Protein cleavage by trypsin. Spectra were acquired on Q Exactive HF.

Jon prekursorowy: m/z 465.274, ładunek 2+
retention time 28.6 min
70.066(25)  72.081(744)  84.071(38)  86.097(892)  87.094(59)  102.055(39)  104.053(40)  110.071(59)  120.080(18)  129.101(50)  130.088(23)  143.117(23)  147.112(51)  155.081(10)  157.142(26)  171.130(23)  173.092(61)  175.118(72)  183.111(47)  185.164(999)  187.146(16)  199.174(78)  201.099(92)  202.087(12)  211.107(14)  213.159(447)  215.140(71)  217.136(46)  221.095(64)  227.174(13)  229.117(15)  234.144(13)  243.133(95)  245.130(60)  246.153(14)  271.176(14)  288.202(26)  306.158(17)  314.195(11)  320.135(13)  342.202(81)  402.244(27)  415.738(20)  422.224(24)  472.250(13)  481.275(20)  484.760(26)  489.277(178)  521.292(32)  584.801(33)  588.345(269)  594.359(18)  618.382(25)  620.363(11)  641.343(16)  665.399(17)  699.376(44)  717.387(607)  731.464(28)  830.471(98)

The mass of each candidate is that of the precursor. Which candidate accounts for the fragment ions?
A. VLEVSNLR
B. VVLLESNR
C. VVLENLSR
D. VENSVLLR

It's A: VLEVSNLR. Count the b and y ions that match: 10 for A, 3 for B, 4 for C and 5 for D.

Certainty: confident, 99%
What each peak is:
175.118	y1
288.202	y2
402.244	y3
489.277	y4
588.345	y5
717.387	y6
830.471	y7
415.738	y7^2+
213.159	b2
342.202	b3
271.176	y2-NH3
472.250	y4-NH3
699.376	y6-H2O
185.164	a2
211.107	int. EV-H2O
215.140	int. LE-CO
229.117	int. EV
243.133	int. LE
72.081	immonium V
86.097	immonium L/I
102.055	immonium E